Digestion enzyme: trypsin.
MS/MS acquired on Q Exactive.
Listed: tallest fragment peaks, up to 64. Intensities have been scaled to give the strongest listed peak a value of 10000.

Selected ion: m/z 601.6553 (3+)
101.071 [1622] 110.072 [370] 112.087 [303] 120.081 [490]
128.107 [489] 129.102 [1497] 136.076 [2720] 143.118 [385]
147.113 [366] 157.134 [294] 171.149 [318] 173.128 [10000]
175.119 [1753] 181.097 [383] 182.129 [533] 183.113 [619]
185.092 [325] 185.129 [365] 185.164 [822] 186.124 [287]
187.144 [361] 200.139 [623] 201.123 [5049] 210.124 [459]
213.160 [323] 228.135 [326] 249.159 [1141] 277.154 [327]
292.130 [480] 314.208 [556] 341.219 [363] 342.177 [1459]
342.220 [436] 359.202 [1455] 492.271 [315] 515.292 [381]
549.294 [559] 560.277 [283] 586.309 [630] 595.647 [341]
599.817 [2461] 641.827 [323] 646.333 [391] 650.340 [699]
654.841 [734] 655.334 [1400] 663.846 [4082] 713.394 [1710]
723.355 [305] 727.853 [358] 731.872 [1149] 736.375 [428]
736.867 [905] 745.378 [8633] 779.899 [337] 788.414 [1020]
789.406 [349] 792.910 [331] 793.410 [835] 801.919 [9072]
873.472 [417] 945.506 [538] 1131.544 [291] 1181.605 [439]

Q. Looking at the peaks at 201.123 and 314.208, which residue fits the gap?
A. Gap of 113.085 observed, consistent with residue mass 113.084 for leucine or isoleucine (L/I).

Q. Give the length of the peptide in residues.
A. Number of residues: 16.

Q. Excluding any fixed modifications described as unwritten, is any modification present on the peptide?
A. Negative.

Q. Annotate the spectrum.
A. y1 = 175.119, y3 = 359.202, y5 = 515.292, y7 = 713.394, y9++ = 492.271, y10++ = 549.294, y11++ = 599.817, y12++ = 663.846, y13++ = 745.378, y14++ = 801.919, b2 = 201.123, b3 = 314.208, y3-NH3 = 342.177, y11-NH3 = 1181.605, y12-H2O++ = 654.841, y12-NH3++ = 655.334, y13-H2O++ = 736.375, y13-NH3++ = 736.867, y14-H2O++ = 792.910, y14-NH3++ = 793.410, b2-H2O = 183.113, a2 = 173.128, precursor-H2O+++ = 595.647, internal-PS = 185.092, internal-VI-CO = 185.164, internal-VI = 213.160, internal-IY-CO = 249.159, internal-IY = 277.154, internal-YQ = 292.130, Q immonium = 101.071, R-NH3 immonium = 112.087, Y immonium = 136.076

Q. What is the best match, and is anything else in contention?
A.
1. TVIYQTNNRPTGVPSR (99%)